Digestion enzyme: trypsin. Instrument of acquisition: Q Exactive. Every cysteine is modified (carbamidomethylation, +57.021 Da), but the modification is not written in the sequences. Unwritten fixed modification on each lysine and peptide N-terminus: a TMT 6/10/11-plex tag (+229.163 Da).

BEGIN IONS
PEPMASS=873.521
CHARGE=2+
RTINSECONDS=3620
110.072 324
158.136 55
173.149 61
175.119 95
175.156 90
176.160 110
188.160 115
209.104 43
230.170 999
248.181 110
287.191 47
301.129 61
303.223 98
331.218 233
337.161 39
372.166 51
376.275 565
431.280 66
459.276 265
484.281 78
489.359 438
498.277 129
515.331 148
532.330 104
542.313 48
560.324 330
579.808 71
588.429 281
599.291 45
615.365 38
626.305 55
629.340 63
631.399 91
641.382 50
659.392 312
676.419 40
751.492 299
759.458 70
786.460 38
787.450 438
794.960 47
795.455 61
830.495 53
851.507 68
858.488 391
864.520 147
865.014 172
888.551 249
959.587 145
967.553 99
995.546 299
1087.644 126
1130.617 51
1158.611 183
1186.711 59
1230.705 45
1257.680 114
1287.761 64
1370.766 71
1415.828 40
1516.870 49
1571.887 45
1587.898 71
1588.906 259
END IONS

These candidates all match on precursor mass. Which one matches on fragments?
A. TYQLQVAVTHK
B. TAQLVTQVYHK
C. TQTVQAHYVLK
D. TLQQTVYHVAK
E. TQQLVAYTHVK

Which one? C, TQTVQAHYVLK. Ion matches (b and y): 4 for A, 4 for B, 23 for C, 4 for D and 6 for E.

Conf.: secure, 99%
What each peak is: 376.275 -> y1, 489.359 -> y2, 588.429 -> y3, 751.492 -> y4, 888.551 -> y5, 959.587 -> y6, 1087.644 -> y7, 1186.711 -> y8, 1287.761 -> y9, 1415.828 -> y10, 331.218 -> b1, 459.276 -> b2, 560.324 -> b3, 659.392 -> b4, 787.450 -> b5, 858.488 -> b6, 995.546 -> b7, 498.277 -> b7(2+), 1158.611 -> b8, 579.808 -> b8(2+), 1257.680 -> b9, 629.340 -> b9(2+), 1370.766 -> b10, 542.313 -> b3-H2O, 641.382 -> b4-H2O, 303.223 -> a1, 431.280 -> a2, 532.330 -> a3, 631.399 -> a4, 759.458 -> a5, 830.495 -> a6, 967.553 -> a7, 1130.617 -> a8, 864.520 -> parent-H2O(2+), 209.104 -> internal AH, 301.129 -> internal HY, 337.161 -> internal QAH, 372.166 -> internal AHY, 110.072 -> imm(H), 230.170 -> cleaved tag, 865.014 -> parent-H2O(2+) 13C